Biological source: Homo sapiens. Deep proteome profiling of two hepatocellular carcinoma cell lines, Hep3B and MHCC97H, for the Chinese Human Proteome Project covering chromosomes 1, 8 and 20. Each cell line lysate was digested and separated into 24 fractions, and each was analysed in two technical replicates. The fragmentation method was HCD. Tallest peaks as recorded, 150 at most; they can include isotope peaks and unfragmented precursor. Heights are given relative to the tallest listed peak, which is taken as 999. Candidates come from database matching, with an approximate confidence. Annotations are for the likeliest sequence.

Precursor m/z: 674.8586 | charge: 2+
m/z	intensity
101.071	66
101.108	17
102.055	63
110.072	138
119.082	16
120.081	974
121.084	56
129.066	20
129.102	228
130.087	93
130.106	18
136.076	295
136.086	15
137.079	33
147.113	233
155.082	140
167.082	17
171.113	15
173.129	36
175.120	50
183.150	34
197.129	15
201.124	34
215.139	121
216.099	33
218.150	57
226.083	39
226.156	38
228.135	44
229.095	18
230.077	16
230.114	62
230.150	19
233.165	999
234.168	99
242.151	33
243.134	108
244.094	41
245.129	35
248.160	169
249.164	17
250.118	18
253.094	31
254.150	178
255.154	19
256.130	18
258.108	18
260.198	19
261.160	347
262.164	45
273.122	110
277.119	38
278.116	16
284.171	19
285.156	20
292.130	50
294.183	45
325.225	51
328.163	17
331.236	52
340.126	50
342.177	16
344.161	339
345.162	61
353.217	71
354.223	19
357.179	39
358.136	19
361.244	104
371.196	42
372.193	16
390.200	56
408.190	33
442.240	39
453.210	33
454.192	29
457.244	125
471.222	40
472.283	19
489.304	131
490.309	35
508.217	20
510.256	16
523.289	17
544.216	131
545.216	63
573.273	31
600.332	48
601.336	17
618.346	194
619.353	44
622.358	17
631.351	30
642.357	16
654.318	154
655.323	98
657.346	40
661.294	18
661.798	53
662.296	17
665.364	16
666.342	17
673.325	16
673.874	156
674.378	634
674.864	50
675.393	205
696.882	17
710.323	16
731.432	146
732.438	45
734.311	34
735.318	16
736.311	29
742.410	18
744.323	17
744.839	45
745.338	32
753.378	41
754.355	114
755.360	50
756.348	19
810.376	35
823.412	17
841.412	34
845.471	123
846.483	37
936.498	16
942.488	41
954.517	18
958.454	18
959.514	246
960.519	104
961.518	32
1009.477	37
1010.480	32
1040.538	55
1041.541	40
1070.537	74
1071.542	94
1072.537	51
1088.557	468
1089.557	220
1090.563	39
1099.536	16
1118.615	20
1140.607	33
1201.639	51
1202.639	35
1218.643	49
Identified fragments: 147.113 [y1]; 248.160 [y2]; 361.244 [y3]; 489.304 [y4]; 618.346 [y5]; 731.432 [y6]; 845.471 [y7]; 959.514 [y8]; 1088.557 [y9]; 1201.639 [y10]; 261.160 [b2]; 390.200 [b3]; 129.102 [y1-18]; 130.087 [y1-17]; 230.150 [y2-18]; 600.332 [y5-18]; 942.488 [y8-17]; 1070.537 [y9-18]; 372.193 [b3-18]; 233.165 [a2]; 666.342 [p-17^2]; 197.129 [LT-18 internal]; 215.139 [LT internal]; 216.099 [EN-28 internal]; 226.083 [EN-18 internal]; 228.135 [NL internal]; 229.095 [NN internal]; 230.114 [EQ-28 internal]; 242.151 [QL internal]; 243.134 [LE internal]; 244.094 [EN internal]; 258.108 [EQ internal]; 340.126 [ENN-18 internal]; 342.177 [NNL internal]; 357.179 [LEN internal]; 358.136 [ENN internal]; 471.222 [LENN internal]; 101.071 [imm Q]; 101.108 [imm K]; 102.055 [imm E]; 120.081 [imm F]; 121.084 [imm F iso1]; 130.106 [y1-18 iso1]; 234.168 [a2 iso1]; 249.164 [y2 iso1]; 262.164 [b2 iso1]; 490.309 [y4 iso1]; 601.336 [y5-18 iso1]; 619.353 [y5 iso1]; 732.438 [y6 iso1]; 960.519 [y8 iso1]; 961.518 [y8 iso2]; 1071.542 [y9-18 iso1]; 1072.537 [y9-18 iso2]; 1089.557 [y9 iso1]; 1090.563 [y9 iso2]; 1202.639 [y10 iso1]
Top hit: FLENNLEQLTK
Estimated confidence: 0.99
Modifications: none
Calculated monoisotopic mass: 1347.7034 Da
Share of listed intensity explained: 56%
Backbone bonds with an ion: 10 of 10